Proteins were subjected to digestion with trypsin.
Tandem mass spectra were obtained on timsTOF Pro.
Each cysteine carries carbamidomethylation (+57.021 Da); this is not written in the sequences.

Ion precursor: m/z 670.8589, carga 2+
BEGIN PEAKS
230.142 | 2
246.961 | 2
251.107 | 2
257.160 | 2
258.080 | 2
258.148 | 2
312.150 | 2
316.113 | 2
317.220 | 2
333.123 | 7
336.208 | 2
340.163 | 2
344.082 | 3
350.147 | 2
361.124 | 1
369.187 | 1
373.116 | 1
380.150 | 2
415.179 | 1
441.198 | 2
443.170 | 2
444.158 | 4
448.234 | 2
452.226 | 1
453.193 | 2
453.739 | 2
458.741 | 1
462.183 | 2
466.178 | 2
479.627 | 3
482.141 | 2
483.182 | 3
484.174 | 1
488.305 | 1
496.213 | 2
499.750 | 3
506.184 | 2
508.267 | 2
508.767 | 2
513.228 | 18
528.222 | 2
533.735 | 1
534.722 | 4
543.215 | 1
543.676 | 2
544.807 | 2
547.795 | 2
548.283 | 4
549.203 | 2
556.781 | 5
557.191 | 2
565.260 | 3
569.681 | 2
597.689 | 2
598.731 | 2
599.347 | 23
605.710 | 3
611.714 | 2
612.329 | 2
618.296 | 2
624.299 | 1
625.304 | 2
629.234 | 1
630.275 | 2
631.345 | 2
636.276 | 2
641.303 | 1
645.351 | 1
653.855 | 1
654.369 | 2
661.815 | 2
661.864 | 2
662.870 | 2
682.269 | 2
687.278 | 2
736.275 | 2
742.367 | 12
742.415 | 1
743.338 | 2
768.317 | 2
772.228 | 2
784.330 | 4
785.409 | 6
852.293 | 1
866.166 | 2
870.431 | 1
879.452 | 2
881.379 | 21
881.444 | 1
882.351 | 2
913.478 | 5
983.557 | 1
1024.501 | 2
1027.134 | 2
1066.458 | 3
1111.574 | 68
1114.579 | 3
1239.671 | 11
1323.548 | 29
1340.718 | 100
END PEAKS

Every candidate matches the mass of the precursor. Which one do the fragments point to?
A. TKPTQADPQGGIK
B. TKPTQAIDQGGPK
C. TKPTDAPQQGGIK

A, peptide TKPTQADPQGGIK.

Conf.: very likely, 95%
Labelled peaks: 1340.718 -> parent; 1111.574 -> y11; 599.347 -> y6; 513.228 -> internal-PTQAD; 742.367 -> b7; 1239.671 -> y12; 785.409 -> y8; 913.478 -> y9; 340.163 -> internal-PQGG; 448.234 -> y9-H2O^2; 317.220 -> y3; 1024.501 -> b10; 661.864 -> parent-H2O^2